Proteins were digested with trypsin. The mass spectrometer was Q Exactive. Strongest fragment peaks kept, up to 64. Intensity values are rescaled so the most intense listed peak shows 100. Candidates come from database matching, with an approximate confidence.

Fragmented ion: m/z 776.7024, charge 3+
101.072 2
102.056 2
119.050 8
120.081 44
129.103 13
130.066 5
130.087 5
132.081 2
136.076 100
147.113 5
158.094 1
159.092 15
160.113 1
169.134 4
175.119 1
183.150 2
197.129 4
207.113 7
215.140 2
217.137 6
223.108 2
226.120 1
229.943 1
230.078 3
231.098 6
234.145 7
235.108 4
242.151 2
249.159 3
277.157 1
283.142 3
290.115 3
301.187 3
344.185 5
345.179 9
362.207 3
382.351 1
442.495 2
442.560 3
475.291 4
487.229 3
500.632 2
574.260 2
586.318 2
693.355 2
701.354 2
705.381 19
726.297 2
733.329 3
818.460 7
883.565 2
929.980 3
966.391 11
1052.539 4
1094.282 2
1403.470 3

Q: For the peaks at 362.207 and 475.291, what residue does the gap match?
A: It works out to 113.084, which fits leucine or isoleucine (L/I) (residue mass 113.084).

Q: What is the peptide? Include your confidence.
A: DGKWSYNDFYAYLTELQSK (firm)

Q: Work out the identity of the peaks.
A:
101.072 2 immonium Q
102.056 2 immonium E
119.050 8 unassigned
120.081 44 immonium F
129.103 13 y1-H2O
130.066 5 unassigned
130.087 5 y1-NH3
132.081 2 unassigned
136.076 100 immonium Y
147.113 5 y1
158.094 1 unassigned
159.092 15 immonium W
160.113 1 unassigned
169.134 4 unassigned
175.119 1 unassigned
183.150 2 unassigned
197.129 4 int. LT-H2O
207.113 7 int. YA-CO
215.140 2 int. LT
217.137 6 unassigned
223.108 2 unassigned
226.120 1 unassigned
229.943 1 unassigned
230.078 3 int. ND
231.098 6 int. TE
234.145 7 y2
235.108 4 int. YA
242.151 2 int. LQ
249.159 3 int. YL-CO
277.157 1 int. YL
283.142 3 b3-H2O
290.115 3 unassigned
301.187 3 unassigned
344.185 5 y6-H2O++
345.179 9 y3-NH3
362.207 3 y3
382.351 1 unassigned
442.495 2 unassigned
442.560 3 unassigned
475.291 4 y4
487.229 3 b4
500.632 2 unassigned
574.260 2 b5
586.318 2 y5-H2O
693.355 2 unassigned
701.354 2 unassigned
705.381 19 y6
726.297 2 unassigned
733.329 3 unassigned
818.460 7 y7
883.565 2 unassigned
929.980 3 unassigned
966.391 11 b8
1052.539 4 unassigned
1094.282 2 unassigned
1403.470 3 unassigned

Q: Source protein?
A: Extracellular solute-binding protein (FUT82_07510, A0AAE6ITW6, Treponema phagedenis), residues 186 to 204 (other genes whose proteins hold it: 1).

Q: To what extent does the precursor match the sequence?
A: A theoretical m/z of 776.6988 puts the error at +4.6 ppm.